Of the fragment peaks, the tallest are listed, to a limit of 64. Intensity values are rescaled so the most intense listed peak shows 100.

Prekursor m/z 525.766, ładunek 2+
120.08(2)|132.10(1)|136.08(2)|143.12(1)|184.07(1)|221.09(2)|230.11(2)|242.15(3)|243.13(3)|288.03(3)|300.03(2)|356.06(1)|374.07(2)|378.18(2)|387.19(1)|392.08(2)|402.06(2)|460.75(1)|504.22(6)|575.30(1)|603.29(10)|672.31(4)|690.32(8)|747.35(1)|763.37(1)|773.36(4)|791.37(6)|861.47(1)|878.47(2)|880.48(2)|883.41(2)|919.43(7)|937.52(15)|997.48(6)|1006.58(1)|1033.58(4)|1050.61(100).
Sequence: RSMEVSTQL
Assignment confidence: near certain, 99%
PTMs: none; Chemical formula: C42H75N13O16S; Theoretical neutral mass: 1049.5175 Da; Explained intensity: 26%; Bonds covered: 5 of 8; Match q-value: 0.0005; Neutral mass: 1049.517 Da; Residues whose order the peaks leave open: R1-E4
Peak annotations:
y1 132.10
b4 504.22
b5 603.29
b6 690.32
b7 791.37
b8 919.43
y2-H2O 242.15
y2-NH3 243.13
b6-H2O 672.31
b7-H2O 773.36
b7-H2O 2+ 387.19
a5 575.30
a7 763.37

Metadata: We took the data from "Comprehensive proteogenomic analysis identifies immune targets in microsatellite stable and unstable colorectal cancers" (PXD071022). Sample from Homo sapiens. Recorded for this sample: material: primary tumor tissue (colon); clinical group: gastrointestinal stromal tumor; extract: HLA class I peptides (W6/32 immunoprecipitation). No protease was added before measurement. The mass spectrometer was Orbitrap Ascend.